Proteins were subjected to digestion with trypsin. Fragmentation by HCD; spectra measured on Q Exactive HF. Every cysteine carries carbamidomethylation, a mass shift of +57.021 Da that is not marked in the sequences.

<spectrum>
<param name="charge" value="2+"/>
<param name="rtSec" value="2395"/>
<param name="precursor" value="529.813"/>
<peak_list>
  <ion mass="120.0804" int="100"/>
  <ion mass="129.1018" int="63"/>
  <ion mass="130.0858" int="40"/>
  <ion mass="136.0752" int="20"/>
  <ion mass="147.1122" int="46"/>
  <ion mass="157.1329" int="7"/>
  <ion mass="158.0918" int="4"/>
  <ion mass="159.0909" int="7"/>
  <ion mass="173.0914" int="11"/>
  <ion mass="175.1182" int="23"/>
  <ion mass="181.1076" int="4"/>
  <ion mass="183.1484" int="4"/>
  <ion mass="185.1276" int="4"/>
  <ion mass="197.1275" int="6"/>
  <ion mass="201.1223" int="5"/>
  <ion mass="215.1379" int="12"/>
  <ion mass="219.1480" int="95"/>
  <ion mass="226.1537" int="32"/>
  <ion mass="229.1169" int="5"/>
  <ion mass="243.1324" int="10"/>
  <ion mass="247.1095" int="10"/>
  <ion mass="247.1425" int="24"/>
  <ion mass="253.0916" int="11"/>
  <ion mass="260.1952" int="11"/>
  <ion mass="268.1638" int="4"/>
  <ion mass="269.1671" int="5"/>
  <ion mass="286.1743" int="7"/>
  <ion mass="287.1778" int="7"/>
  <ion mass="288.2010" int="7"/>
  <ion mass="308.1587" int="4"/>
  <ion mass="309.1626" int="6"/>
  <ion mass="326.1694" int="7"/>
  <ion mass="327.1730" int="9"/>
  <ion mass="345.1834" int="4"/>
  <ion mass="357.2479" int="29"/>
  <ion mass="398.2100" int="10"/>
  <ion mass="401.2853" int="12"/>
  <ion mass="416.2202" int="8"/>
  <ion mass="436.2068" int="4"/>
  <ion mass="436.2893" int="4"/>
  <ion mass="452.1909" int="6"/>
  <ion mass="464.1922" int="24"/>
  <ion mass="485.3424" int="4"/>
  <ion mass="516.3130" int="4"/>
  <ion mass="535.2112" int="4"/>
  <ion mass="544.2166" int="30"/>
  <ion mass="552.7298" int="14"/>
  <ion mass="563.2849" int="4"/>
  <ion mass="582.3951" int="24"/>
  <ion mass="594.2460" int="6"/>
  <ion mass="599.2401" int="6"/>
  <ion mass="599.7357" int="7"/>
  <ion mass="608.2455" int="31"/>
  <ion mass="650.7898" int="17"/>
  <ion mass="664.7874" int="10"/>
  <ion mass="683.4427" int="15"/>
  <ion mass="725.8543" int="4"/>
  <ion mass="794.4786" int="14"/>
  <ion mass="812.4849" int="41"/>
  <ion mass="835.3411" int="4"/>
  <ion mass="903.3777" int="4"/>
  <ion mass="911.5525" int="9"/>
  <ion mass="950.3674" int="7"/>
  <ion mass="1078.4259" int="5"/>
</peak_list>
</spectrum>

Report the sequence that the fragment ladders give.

The precursor sits at m/z 529.813 with charge 2+, so the neutral mass is 1057.611 Da.

y ladder from the C-terminus, baseline water + proton = 19.018:
y1 147.1122: +128.0944 = K
y2 260.1952: +113.0830 = L/I
y3 357.2479: +97.0527 = P
y4 485.3424: +128.0945 = K
y5 582.3951: +97.0527 = P
y6 683.4427: +101.0476 = T
y7 812.4849: +129.0422 = E
y8 911.5525: +99.0676 = V
How far from the last y ion to MH+? 147.07 = F

The peptide in the match is FVETPKPIK, at 1057.617 Da by calculation. The steps do not tell L from I, so the letters chosen there are not shown by the ladders.

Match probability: 0.99
Assigned peaks: 147.11 [y1 +K]; 260.20 [y2 +I]; 357.25 [y3 +P]; 485.34 [y4 +K]; 582.40 [y5 +P]; 683.44 [y6 +T]; 812.48 [y7 +E]; 911.55 [y8 +V]; 247.14 [b2 +FV]; 129.10 [y1-H2O]; 130.09 [y1-NH3]; 794.48 [y7-H2O]; 219.15 [a2]; 201.12 [internal-VE-CO]; 226.15 [internal-PK]; 229.12 [internal-VE]; 436.29 [internal-PKPI]; 120.08 [immonium F]